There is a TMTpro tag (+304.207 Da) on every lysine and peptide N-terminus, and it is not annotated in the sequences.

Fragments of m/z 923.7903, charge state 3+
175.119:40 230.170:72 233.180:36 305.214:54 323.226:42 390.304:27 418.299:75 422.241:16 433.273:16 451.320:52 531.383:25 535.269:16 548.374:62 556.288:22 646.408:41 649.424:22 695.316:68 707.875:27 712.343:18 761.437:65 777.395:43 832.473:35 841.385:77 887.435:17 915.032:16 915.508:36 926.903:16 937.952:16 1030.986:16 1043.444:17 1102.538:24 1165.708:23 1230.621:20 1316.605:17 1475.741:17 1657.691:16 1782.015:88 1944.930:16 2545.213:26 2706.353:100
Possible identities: {"LLDDAM(+15.99)EADKSDEW(+31.99)FATR": "85%", "other": "15%"}
Modified residues: oxidation on M6 and dioxidation on W14; Molecular formula: C107[13C]14H187N25[15N]4O42S; Precursor error: +1.1 ppm; Explained intensity: 44%; Backbone bonds with an ion: 10 of 17; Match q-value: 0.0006; Protein: Glyoxalase domain-containing protein 4 (Glod4, Q9CPV4); Residues: 274-291; Neutral mass: 2768.349 Da
Assigned peaks:
y(1)+	175.12
whole tag	305.21
a(1)+	390.30
b(1)+	418.30
b(2)+	531.38
b(3)+	646.41
y(5)-NH3+	695.32
y(5)+	712.34
b(4)+	761.44
b(5)+	832.47
y(6)+	841.39
b(6)-CH4SO+	915.51
y(8)+	1043.44
b(9)-CH4SO+	1230.62
y(9)+	1475.74
y(14)-CH4SO+	1944.93

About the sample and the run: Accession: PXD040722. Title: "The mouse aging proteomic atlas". Sample species: Mus musculus. The digesting enzyme was trypsin. Mass spectrometer: Orbitrap Fusion Lumos.